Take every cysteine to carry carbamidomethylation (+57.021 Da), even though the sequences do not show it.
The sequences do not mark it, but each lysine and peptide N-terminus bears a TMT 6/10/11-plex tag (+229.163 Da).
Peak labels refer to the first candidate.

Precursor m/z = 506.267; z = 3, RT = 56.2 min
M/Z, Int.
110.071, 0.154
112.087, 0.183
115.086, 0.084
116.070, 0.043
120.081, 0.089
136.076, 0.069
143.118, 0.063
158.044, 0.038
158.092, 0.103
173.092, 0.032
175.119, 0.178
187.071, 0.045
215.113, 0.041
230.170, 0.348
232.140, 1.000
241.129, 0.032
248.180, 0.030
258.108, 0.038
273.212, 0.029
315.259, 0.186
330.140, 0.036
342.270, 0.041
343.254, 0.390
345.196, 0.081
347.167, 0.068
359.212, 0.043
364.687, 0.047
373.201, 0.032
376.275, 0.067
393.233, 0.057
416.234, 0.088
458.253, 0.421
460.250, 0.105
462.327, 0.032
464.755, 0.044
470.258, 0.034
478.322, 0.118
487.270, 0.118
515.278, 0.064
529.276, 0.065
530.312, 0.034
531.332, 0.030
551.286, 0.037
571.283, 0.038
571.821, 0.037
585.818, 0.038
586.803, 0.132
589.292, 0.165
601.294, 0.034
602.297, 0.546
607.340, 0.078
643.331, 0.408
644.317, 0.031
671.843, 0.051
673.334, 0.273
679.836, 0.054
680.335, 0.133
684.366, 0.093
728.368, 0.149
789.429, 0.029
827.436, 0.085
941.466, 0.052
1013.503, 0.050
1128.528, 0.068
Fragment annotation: 175.12 [y1], 232.14 [y2], 347.17 [y3], 460.25 [y4], 589.29 [y5], 373.20 [y6^2], 458.25 [y8^2], 551.29 [y10^2], 586.80 [y11^2], 345.20 [b1], 416.23 [b2], 487.27 [b3], 602.30 [b4], 673.33 [b5], 464.76 [b7^2], 529.28 [b8^2], 585.82 [b9^2], 643.33 [b10^2], 671.84 [b11^2], 158.09 [y1-17], 215.11 [y2-17], 330.14 [y3-17], 571.28 [y5-18], 728.37 [y6-17], 364.69 [y6-17^2], 827.44 [y7-17], 1013.50 [y9-17], 187.07 [AD internal], 258.11 [AAD internal], 112.09 [Imm-R-17], 230.17 [tag ion]
Peptide call: DAADAVRELDGR (0.99)
Mods: only the fixed ones | Monoisotopic mass: 1515.7844 Da | Share of listed intensity explained: 68% | Cleavages seen: 11 of 11 | Protein: Serine/arginine-rich splicing factor 3 (SRSF3, P84103) | Protein's organism: Homo sapiens | Observed mass: 1515.779 Da | Order not shown by the fragments: none

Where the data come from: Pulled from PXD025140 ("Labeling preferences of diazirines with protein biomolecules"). In terms of species, the sample is from Homo sapiens. Recorded for this sample: strain: SK-N-SH; material: cells; extract: streptavidin enrichment of probe-labelled proteins, tryptic peptides; fraction: fraction 2. The protein sample was treated with trypsin for digestion. Fragment spectra were generated by HCD and measured on Orbitrap Fusion.